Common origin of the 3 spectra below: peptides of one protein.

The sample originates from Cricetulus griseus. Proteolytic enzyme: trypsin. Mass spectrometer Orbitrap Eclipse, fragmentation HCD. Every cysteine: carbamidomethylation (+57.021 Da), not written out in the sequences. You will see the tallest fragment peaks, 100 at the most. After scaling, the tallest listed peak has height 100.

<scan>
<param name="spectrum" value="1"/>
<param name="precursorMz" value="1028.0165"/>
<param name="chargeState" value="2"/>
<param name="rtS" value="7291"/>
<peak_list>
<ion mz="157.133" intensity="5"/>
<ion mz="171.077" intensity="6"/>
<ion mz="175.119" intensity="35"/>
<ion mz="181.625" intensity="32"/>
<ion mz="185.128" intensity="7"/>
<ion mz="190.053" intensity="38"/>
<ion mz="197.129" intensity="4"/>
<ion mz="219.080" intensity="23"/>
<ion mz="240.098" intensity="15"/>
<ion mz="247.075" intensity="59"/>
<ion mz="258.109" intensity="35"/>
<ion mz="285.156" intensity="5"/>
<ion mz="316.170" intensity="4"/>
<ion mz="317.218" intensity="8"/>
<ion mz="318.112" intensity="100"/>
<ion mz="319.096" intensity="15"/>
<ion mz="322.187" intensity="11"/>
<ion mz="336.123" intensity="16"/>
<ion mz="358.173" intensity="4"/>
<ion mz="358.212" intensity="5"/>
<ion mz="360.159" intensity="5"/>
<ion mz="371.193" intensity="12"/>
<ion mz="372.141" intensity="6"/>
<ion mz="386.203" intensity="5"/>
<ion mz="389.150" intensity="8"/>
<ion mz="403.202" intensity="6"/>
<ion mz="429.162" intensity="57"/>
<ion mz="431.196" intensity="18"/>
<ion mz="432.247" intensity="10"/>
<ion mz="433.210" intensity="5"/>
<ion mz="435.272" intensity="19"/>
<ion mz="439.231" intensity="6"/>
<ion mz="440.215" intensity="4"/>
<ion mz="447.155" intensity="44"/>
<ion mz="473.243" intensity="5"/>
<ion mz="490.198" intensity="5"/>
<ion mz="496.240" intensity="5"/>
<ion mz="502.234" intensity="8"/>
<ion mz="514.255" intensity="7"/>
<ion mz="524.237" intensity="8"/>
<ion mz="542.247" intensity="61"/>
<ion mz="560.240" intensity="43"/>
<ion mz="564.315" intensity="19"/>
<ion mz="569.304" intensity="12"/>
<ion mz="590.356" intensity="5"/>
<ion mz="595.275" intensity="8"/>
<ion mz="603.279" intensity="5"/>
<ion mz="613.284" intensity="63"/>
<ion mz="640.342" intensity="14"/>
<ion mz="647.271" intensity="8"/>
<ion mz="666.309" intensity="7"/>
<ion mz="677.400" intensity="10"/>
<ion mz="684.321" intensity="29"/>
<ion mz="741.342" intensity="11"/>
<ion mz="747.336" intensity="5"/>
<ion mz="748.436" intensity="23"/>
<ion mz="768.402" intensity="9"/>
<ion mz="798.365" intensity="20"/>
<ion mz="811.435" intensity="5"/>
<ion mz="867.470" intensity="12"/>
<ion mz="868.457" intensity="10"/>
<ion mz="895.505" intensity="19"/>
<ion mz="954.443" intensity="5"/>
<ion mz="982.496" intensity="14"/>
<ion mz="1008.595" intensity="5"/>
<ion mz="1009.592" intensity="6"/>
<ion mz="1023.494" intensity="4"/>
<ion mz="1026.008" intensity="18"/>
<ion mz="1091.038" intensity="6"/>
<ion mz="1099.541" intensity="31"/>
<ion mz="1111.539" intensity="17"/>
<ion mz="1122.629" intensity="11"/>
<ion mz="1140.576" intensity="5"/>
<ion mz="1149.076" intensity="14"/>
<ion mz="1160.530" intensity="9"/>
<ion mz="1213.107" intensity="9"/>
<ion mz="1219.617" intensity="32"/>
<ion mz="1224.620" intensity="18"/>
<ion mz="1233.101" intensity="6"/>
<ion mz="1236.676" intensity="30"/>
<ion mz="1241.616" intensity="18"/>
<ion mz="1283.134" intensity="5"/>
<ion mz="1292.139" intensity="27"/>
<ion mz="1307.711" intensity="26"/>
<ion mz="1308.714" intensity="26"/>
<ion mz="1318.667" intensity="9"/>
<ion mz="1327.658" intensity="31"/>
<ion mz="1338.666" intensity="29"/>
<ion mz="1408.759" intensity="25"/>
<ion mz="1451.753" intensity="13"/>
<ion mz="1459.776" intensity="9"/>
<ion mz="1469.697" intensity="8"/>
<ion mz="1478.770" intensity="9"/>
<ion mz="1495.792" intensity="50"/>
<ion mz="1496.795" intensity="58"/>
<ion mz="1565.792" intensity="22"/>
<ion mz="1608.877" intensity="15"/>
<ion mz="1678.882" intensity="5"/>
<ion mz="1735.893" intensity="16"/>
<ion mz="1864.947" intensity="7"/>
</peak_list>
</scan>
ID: [+42.0106]-M[+15.9949]EQLSTANNLFALELFR
Match confidence: very high, 99%
Identified fragments:
175.12 → y1
190.05 → b1
319.10 → b2
322.19 → y2
371.19 → EQL internal
435.27 → y3
447.16 → b3
496.24 → b4-CH4SO
560.24 → b4
564.32 → y4
647.27 → b5
677.40 → y5
684.32 → b6-CH4SO
748.44 → y6
895.51 → y7
1008.60 → y8
1009.59 → y8 isotope
1122.63 → y9
1160.53 → b10
1236.68 → y10
1307.71 → y11
1308.71 → y11 isotope
1408.76 → y12
1478.77 → y13-NH3
1495.79 → y13
1496.80 → y13 isotope
1608.88 → y14
Likely co-fragmented peptide: FDGILGMGYPSISVNNVVPVFDNLMQQK, charge 3, m/z 1028.19; its peaks: b4 433.21, b9 954.44, y8 1023.49, y10 1219.62

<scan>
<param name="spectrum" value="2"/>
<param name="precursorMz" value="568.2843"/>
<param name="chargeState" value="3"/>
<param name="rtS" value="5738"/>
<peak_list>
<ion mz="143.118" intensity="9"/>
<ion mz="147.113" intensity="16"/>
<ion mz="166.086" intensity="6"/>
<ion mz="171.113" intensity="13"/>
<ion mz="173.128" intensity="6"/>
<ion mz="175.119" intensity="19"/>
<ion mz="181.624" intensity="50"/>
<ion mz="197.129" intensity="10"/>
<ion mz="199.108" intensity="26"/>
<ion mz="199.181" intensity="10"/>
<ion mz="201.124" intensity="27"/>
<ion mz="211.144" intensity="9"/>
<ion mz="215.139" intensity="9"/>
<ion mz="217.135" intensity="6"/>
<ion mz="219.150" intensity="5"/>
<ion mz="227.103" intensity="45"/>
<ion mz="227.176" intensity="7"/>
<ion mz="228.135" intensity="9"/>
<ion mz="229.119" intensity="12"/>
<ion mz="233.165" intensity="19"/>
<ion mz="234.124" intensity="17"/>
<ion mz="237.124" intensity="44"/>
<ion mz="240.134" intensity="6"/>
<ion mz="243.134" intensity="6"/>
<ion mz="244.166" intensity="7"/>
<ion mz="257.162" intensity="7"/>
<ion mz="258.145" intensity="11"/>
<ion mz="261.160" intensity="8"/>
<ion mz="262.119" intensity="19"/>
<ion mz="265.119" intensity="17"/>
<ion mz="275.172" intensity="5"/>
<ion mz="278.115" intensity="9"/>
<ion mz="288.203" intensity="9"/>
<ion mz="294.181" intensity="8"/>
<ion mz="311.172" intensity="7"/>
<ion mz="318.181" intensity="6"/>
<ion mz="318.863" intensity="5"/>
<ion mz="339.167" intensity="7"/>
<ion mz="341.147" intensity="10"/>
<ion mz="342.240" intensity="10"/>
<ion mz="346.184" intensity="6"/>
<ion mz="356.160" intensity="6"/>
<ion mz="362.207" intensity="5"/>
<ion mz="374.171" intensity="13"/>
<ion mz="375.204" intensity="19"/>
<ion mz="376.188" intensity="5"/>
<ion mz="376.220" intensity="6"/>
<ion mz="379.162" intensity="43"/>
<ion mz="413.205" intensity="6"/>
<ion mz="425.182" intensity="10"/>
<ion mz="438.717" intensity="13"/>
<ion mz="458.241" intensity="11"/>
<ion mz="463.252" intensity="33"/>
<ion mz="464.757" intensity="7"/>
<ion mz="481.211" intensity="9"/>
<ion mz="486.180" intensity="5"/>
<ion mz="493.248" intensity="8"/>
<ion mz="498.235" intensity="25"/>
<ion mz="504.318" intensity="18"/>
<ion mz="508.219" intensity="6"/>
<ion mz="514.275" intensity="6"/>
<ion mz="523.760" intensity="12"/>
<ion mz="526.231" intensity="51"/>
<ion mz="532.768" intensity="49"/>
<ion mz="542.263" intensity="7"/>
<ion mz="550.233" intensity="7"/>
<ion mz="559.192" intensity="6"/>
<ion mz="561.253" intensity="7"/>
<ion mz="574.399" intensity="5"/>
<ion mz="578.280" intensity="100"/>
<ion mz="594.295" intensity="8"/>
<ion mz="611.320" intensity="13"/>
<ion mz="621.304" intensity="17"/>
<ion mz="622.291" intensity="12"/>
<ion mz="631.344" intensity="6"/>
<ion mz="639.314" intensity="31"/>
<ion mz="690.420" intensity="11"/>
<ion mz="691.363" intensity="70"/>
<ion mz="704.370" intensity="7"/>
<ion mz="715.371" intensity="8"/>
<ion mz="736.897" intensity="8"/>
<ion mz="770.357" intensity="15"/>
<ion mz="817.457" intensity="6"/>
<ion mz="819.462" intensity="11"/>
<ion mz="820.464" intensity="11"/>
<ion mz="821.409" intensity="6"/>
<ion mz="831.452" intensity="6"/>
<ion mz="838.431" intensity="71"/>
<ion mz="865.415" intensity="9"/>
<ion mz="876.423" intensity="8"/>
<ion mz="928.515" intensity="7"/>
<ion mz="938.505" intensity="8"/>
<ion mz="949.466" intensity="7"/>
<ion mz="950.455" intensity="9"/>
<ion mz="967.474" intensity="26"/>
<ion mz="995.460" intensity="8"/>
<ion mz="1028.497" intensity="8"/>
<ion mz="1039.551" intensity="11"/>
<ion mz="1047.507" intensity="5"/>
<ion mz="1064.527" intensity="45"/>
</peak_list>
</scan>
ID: TYNFLPEFLDSTQK
Match confidence: very high, 99%
Identified fragments:
147.11 → y1
199.11 → PE-CO internal
201.12 → LD-CO internal
211.14 → LP internal
227.10 → PE internal
229.12 → LD internal
233.17 → FL-CO internal
234.12 → NF-CO internal
237.12 → a2
257.16 → y2-H2O
258.15 → y2-NH3
261.16 → FL internal
262.12 → NF internal
265.12 → b2
275.17 → y2
278.12 → YN internal
346.18 → y6(2+)
356.16 → PEF-H2O internal
374.17 → PEF internal
375.20 → NFL internal
376.19 → FLD internal
376.22 → y3
379.16 → b3
425.18 → YNF internal
463.25 → y4
498.24 → a4
508.22 → b4-H2O
523.76 → y9-H2O(2+)
526.23 → b4
532.77 → y9(2+)
561.25 → y5-NH3
578.28 → y5
611.32 → a5
621.30 → b5-H2O
622.29 → b5-NH3
639.31 → b5
691.36 → y6
821.41 → y7-NH3
838.43 → y7
865.42 → b7
949.47 → y8-H2O
950.46 → y8-NH3
967.47 → y8
995.46 → b8-NH3
1047.51 → y9-NH3
1064.53 → y9

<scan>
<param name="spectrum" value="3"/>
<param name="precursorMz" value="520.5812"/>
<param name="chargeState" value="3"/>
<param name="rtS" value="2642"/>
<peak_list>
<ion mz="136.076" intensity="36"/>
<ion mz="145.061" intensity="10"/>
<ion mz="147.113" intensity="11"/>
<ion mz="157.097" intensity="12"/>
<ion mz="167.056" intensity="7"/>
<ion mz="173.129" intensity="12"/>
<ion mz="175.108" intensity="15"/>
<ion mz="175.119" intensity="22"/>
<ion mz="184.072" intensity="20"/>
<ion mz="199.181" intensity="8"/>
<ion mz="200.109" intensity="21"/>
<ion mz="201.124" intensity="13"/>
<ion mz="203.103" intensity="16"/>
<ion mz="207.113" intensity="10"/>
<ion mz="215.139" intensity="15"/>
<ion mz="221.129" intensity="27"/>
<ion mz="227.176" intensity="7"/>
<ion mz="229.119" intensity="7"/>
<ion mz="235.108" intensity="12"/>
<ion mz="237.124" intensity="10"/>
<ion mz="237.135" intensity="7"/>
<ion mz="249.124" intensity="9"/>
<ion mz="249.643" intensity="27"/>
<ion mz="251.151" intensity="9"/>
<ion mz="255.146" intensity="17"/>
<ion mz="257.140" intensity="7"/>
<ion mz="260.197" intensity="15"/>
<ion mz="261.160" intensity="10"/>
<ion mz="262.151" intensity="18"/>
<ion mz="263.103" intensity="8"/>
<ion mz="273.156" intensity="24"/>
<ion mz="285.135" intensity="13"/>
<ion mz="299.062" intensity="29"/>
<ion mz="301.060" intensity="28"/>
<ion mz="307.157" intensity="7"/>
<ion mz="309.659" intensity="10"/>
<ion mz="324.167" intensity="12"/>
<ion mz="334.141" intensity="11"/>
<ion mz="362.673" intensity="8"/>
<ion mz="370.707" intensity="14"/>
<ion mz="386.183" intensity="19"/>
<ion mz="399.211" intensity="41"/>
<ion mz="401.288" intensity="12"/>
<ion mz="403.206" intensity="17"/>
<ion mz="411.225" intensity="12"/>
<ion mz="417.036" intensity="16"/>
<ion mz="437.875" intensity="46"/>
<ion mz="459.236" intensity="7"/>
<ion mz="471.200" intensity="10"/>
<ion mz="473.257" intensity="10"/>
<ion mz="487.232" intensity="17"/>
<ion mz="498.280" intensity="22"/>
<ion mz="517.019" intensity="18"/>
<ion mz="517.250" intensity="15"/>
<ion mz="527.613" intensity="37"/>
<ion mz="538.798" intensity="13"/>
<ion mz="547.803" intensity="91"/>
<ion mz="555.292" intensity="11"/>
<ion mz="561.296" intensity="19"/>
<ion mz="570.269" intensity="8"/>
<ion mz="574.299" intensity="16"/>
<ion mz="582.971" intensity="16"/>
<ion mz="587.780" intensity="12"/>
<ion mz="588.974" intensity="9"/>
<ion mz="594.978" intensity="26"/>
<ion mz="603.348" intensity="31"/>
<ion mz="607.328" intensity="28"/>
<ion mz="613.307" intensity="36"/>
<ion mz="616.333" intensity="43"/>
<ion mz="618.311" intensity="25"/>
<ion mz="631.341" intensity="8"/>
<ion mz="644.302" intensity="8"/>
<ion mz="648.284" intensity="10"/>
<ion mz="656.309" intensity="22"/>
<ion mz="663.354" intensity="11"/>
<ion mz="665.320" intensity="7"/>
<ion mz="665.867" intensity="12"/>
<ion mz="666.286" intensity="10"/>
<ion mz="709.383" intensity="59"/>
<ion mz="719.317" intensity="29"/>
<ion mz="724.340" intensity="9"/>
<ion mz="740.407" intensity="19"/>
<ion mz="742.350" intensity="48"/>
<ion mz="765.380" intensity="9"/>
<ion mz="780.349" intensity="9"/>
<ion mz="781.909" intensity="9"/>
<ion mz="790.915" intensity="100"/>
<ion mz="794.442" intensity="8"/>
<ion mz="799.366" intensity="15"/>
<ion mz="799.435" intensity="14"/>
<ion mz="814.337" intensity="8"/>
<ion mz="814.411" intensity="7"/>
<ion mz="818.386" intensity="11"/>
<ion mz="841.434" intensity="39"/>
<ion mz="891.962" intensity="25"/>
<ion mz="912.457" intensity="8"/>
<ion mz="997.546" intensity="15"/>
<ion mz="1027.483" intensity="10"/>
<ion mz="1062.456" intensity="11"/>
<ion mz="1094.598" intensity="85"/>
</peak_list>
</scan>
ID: TFHFDAVEDVHSR
Match confidence: very high, 99%
Identified fragments:
175.12 → y1
200.11 → y3(2+)
221.13 → a2
249.12 → b2
249.64 → y4(2+)
262.15 → y2
307.16 → y5(2+)
324.17 → VHS internal
334.14 → FDA internal
362.67 → y6-H2O(2+)
386.18 → b3
399.21 → y3
437.88 → y11(3+)
471.20 → HFDA internal
498.28 → y4
587.78 → y10(2+)
613.31 → y5
648.28 → b5
656.31 → y11(2+)
719.32 → b6
724.34 → y6-H2O
742.35 → y6
818.39 → b7
912.46 → y8
1027.48 → y9
1062.46 → b9
Likely co-fragmented peptide: GSGVTTYSVHPGTVHSDLIR, charge 4, m/z 521.52; its peaks: b2 145.06, y3 401.29, y5 603.35, y6 740.41, y9 997.55, y10 1094.60

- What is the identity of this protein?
  Leukocyte elastase inhibitor (Serpinb1, G3GWX6).

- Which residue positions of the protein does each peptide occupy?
  MEQLSTANNLFALELFR (1-17), TFHFDAVEDVHSR (57-69), TYNFLPEFLDSTQK (97-110).

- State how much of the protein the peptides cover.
  covered=44; length=379 residues; coverage=12%